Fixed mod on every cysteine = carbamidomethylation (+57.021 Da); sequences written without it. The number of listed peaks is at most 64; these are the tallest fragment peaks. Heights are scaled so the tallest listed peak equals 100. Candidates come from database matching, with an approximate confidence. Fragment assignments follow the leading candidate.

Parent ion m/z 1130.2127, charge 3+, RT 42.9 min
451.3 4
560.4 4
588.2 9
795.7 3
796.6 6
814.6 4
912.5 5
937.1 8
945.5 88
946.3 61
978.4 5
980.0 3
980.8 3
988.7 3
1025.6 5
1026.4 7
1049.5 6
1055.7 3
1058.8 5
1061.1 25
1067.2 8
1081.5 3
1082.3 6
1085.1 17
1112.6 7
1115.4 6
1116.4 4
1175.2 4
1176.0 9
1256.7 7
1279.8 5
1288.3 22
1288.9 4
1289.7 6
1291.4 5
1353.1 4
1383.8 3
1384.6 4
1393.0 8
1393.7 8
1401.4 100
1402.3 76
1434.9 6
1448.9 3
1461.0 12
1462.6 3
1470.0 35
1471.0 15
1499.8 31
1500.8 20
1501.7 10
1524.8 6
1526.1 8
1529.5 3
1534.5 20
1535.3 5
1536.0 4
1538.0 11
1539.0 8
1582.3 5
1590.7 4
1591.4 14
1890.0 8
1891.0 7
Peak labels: 1434.9 y14, 1890.0 y18, 945.5 y18^2, 1067.2 y20^2, 1175.2 y22^2, 1288.3 y24^2, 1401.4 y26^2, 1470.0 y27^2, 1534.5 y28^2, 1061.1 y29^3, 451.3 b4, 588.2 b5, 814.6 b7, 1256.7 b11, 1384.6 b12, 1499.8 b13, 1538.0 b28^2, 1461.0 y27-H2O^2 or y27-NH3^2, 1500.8 b13 M+1, 1891.0 y18 M+1
Interpretation: HALEHPEPESEQN[Deamidated]GLERPGSGRETPQPIPAQ - probable
PTMs: deamidation on N13
Molecular formula: C143H222N44O52
Precursor mass error: +2.4 ppm
Explained intensity: 52%
Cleavages seen: 11 of 30
Species: Mus musculus
Neutral mass: 3387.616 Da
Residues whose order the peaks leave open: H1-A2, P6-E7, P8-E9, S10-E11, G14-R17, P18-I28, P29-Q31

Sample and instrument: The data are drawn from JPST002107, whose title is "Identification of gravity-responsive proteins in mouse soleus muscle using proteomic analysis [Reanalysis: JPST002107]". Sampled organism(s): Mus musculus. Recorded for this sample: strain: C57BL/6J; material: soleus muscle; treatment: hypergravity. The digestion used trypsin. The experiment used LTQ Orbitrap Elite as its mass spectrometer. Fragment m/z values are accurate only to about 0.5.